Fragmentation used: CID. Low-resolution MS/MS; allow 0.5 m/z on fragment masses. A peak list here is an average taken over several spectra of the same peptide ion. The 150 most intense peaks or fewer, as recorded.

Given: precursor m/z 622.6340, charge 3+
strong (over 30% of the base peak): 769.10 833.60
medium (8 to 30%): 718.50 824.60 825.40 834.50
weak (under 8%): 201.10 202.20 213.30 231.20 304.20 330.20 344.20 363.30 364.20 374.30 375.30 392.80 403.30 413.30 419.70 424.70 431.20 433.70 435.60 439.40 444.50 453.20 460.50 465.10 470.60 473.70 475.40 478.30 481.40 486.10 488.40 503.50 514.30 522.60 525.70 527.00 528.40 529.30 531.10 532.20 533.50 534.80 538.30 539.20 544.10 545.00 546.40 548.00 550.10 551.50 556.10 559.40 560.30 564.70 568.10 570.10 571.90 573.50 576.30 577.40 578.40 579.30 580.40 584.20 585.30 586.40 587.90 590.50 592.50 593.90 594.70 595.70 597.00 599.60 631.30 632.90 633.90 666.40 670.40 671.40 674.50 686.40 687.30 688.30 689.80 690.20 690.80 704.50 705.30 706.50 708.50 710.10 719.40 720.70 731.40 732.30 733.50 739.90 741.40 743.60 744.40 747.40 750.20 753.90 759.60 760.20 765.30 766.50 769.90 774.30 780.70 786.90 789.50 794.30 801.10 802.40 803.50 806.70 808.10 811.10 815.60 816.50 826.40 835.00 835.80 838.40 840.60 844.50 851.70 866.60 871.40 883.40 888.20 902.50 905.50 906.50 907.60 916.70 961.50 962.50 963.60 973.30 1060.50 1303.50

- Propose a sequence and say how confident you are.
  1) SLETGNFRPVGETDSEK (99%)

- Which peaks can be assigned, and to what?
  201.10 (b2) | 481.40 (y9++) | 556.10 (y15+++) | 559.40 (y10++) | 579.30 (y5) | 580.40 (y5 M+1) | 632.90 (y11++) | 689.80 (y12++) | 718.50 (y13++) | 765.30 (y7) | 769.10 (y14++) | 824.60 (y15-H2O++) | 833.60 (y15++) | 961.50 (y9) | 962.50 (y9 M+1)

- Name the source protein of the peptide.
  Putative glutamine amidotransferase YafJ (yafJ, Q47147), residues 116 to 132.

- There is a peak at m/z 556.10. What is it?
  Ion: y15+++. m/z: 556.10. Corresponds to the last 15 residues (ETGNFRPVGETDSEK), charge 3+.